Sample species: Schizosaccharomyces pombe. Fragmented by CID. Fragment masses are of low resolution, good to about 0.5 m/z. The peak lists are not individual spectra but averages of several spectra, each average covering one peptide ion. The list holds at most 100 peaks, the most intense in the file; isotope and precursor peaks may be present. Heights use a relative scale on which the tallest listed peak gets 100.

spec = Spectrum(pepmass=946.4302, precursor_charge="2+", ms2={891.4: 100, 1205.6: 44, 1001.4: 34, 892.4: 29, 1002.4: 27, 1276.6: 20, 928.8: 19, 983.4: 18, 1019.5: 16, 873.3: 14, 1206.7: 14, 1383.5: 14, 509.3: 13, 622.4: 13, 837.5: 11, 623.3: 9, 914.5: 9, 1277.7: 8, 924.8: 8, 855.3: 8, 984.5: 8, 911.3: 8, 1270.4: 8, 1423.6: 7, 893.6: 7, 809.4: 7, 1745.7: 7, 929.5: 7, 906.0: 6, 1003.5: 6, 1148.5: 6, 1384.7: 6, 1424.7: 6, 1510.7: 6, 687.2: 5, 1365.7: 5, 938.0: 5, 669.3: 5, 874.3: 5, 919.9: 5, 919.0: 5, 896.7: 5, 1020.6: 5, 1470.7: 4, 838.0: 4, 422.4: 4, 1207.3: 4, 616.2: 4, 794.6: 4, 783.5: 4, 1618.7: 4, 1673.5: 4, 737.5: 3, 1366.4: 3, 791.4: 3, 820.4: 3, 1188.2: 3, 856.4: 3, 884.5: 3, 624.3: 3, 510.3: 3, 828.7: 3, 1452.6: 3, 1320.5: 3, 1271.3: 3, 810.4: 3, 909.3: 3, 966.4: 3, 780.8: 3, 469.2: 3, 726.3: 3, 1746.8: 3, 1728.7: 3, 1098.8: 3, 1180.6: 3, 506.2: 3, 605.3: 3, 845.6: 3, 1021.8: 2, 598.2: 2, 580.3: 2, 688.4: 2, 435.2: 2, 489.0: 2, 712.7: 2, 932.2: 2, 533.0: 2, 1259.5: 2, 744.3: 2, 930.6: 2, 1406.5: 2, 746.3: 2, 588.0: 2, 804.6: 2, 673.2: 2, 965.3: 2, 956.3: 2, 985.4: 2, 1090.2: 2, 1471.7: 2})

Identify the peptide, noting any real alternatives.
AM(ox)YSFAGEQPGDLSFQK
Probability correct: 0.99

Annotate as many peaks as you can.
509.3 y4+; 622.4 y5+; 737.5 y6+; 891.4 y8+; 1019.5 y9+; 1148.5 y10+; 1205.6 y11+; 1276.6 y12+; 1423.6 y13+; 1510.7 y14+; 837.5 y15++; 911.3 y16++; 469.2 b4+; 616.2 b5+; 687.2 b6+; 744.3 b7+; 873.3 b8+; 1001.4 b9+; 1270.4 b12+; 1383.5 b13+; 1470.7 b14+; 1745.7 b16+; 605.3 y5-NH3+; 1259.5 y12-NH3+; 598.2 b5-H2O+; 669.3 b6-H2O+; 726.3 b7-H2O+; 855.3 b8-H2O+; 983.4 b9-H2O+; 1452.6 b14-H2O+; 1728.7 b16-NH3+; 856.4 b8-H2O+ iso1; 874.3 b8+ iso1; 892.4 y8+ iso1; 984.5 b9-H2O+ iso1; 1002.4 b9+ iso1; 1020.6 y9+ iso1; 1206.7 y11+ iso1; 1271.3 b12+ iso1; 1277.7 y12+ iso1; 1384.7 b13+ iso1; 1424.7 y13+ iso1; 1471.7 b14+ iso1; 1746.8 b16+ iso1

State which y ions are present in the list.
y4, y5, y6, y8, y9, y10, y11, y12, y13, y14, y15 and y16.

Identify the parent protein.
SH3 domain-containing protein PJ696.02 (SPAPJ696.02, Q9URW6), residues 378 to 394.

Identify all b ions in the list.
b4, b5, b6, b7, b8, b9, b12, b13, b14 and b16.

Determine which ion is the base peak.
The peak at m/z 891.4 is assigned to y8+, which represents the last 8 residues (PGDLSFQK), charge 1+.